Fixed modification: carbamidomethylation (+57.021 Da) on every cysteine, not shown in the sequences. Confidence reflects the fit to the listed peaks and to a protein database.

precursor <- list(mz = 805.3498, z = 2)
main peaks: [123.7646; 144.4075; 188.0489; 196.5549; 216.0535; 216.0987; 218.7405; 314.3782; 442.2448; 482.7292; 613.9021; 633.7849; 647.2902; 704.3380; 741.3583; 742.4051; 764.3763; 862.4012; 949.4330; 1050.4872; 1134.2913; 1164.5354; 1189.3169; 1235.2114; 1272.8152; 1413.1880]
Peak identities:
mz,ion
704.3380,y6
862.4012,y8 +GT
949.4330,y9 +S
1050.4872,y10 +T
1164.5354,y11 +N
Candidate: MADQNTSGTPAMTER (0.90)
Calculated mass: 1608.6872 Da
Precursor mass error: -1.3 ppm
Matched intensity: 28%
Backbone bonds with an ion: 5 of 14
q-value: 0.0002
Protein match: TBC1 domain family, member 22a (TBC1D22A, A0A671TTG7)
Protein positions: 210-224
Species: Sparus aurata
Residues whose order the peaks leave open: M1-Q4, G8-T9, P10-R15

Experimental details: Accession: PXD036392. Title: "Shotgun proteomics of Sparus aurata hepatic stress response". Sample source (organism): Sparus aurata. Liver proteins extracted in urea/thiourea/CHAPS, cleaned up, SP3 digestion with Trypsin/LysC; 500 ng peptides on nanoLC (50 cm C18 EASY-Spray) coupled to Q Exactive, positive-mode DDA top-10 HCD, label-free. Proteins were subjected to digestion with trypsin. Spectra from Q Exactive.